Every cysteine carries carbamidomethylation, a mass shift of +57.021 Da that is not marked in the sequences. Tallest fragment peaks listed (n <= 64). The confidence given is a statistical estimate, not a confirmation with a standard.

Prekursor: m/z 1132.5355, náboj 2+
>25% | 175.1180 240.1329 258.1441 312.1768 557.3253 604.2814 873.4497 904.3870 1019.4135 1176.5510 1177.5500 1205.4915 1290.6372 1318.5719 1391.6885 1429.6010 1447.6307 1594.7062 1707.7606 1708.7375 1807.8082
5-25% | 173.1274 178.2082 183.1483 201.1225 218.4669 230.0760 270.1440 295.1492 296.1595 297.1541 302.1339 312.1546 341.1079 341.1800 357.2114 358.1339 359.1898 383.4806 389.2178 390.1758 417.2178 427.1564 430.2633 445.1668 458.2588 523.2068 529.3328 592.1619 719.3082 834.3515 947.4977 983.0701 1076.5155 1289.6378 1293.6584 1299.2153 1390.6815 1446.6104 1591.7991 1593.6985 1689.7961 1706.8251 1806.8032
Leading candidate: KETVVNFQLWDANDYEHR
Confidence: 0.99
Monoisotopic mass: 2263.0658 Da
Matched intensity: 56%
Bond coverage: 13 of 17
Neutral mass: 2263.056 Da
Stretches of unproven order: K1-E2, F7-Q8, A12-N13, Y15-E16
Ions assigned: 173.1274 int(TV-CO), 175.1180 y1+, 201.1225 int(TV), 230.0760 int(ND), 240.1329 b2-H2O+, 258.1441 b2+, 295.1492 y2-NH3+, 312.1768 y2+, 341.1800 b3-H2O+, 359.1898 b3+, 389.2178 int(FQL), 390.1758 int(NFQ), 430.2633 a4+, 458.2588 b4+, 529.3328 a5+, 557.3253 b5+, 604.2814 y4+, 719.3082 y5+, 904.3870 y7+, 1019.4135 y8+, 1205.4915 y9+, 1318.5719 y10+, 1429.6010 y11-NH3+, 1593.6985 y12+, 1594.7062 y12+ 13C, 1806.8032 y14+, 1807.8082 y14+ 13C

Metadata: The sample comes from Flavobacterium johnsoniae UW101. Experimental condition: strain: UW101; material: soluble fraction; extract: SDS-PAGE gel bands, trypsin digest. Digestion: trypsin. Instrument of acquisition: Orbitrap Fusion Lumos.